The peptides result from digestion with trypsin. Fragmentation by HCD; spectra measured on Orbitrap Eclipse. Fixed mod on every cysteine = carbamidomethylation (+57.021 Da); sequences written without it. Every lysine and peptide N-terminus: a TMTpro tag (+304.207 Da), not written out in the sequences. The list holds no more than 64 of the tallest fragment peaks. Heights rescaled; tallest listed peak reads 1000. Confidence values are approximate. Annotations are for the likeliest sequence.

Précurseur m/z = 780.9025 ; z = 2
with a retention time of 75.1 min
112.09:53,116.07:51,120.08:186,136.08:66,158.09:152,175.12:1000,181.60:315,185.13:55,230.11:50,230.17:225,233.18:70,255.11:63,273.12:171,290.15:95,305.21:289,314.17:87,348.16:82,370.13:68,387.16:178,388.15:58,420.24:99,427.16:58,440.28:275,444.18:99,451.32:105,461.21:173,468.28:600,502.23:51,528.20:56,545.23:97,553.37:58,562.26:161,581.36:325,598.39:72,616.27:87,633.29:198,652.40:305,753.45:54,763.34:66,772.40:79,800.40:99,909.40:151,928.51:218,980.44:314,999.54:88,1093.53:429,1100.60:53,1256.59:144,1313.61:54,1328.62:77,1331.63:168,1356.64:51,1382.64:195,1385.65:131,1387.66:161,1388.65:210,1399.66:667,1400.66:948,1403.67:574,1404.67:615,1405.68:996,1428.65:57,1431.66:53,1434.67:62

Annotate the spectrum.
175.12 = y1 +R; 290.15 = y2 +D; 461.21 = y4 +GN; 562.26 = y5 +T; 633.29 = y6 +A; 909.40 = y8 +EF; 980.44 = y9 +A; 1093.53 = y10 +L; 468.28 = b1 +Y; 581.36 = b2 +L; 652.40 = b3 +A; 928.51 = b5 +EF; 999.54 = b6 +A; 1100.60 = b7 +T; 158.09 = y1-17; 273.12 = y2-17; 387.16 = y3-17; 444.18 = y4-17; 545.23 = y5-17; 616.27 = y6-17; 763.34 = y7-17; 440.28 = a1; 553.37 = a2; 185.13 = LA internal; 230.11 = ATG internal; 314.17 = LAE internal; 348.16 = AEF internal; 388.15 = TGND internal; 112.09 = imm(R-17); 120.08 = imm(F); 136.08 = imm(Y); 305.21 = cleaved tag

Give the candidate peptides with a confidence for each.
YLAEFATGNDR
Confidence: 0.99
Not ruled out: none

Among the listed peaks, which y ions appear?
y1, y2, y4, y5, y6, y8, y9 and y10.